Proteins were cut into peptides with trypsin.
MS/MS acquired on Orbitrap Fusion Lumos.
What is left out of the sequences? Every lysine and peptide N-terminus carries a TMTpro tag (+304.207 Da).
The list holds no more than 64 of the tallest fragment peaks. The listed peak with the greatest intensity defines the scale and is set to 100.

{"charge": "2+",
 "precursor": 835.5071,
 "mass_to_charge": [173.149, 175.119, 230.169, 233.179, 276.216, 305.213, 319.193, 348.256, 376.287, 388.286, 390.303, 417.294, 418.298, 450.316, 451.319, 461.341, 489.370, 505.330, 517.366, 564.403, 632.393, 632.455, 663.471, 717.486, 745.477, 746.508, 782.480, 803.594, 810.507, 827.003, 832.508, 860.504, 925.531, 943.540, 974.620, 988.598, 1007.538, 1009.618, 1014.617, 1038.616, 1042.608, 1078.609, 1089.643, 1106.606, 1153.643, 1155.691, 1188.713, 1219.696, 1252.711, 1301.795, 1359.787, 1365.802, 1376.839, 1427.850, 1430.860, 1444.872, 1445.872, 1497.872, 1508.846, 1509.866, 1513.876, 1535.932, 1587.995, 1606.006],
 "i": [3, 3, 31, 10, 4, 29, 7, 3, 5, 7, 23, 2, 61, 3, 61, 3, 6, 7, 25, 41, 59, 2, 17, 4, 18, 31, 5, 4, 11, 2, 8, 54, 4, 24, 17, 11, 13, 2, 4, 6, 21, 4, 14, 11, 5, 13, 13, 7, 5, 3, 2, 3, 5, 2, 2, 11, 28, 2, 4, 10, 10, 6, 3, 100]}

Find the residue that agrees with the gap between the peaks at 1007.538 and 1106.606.
A difference of 99.068 is observed; it matches valine (V), residue mass 99.068.

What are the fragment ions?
[(451.319, "y1 +K"), (564.403, "y2 +L"), (663.471, "y3 +V"), (810.507, "y4 +M[Oxidation]"), (925.531, "y5 +D"), (1038.616, "y6 +L"), (1153.643, "y7 +D"), (1252.711, "y8 +V"), (418.298, "b1 +L"), (517.366, "b2 +V"), (632.393, "b3 +D"), (745.477, "b4 +L"), (860.504, "b5 +D"), (1007.538, "b6 +M[Oxidation]"), (1106.606, "b7 +V"), (1219.696, "b8 +L"), (746.508, "y4-CH4SO"), (974.620, "y6-CH4SO"), (1089.643, "y7-CH4SO"), (1188.713, "y8-CH4SO"), (943.540, "b6-CH4SO"), (1042.608, "b7-CH4SO"), (1155.691, "b8-CH4SO"), (390.303, "a1"), (489.370, "a2"), (717.486, "a4"), (832.508, "a5"), (1078.609, "a7"), (305.213, "cleaved tag")]

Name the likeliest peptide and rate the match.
{"LVDLDM[Oxidation]VLK": "near certain"}

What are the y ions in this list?
y1, y2, y3, y4, y5, y6, y7 and y8.

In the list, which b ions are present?
b1, b2, b3, b4, b5, b6, b7 and b8.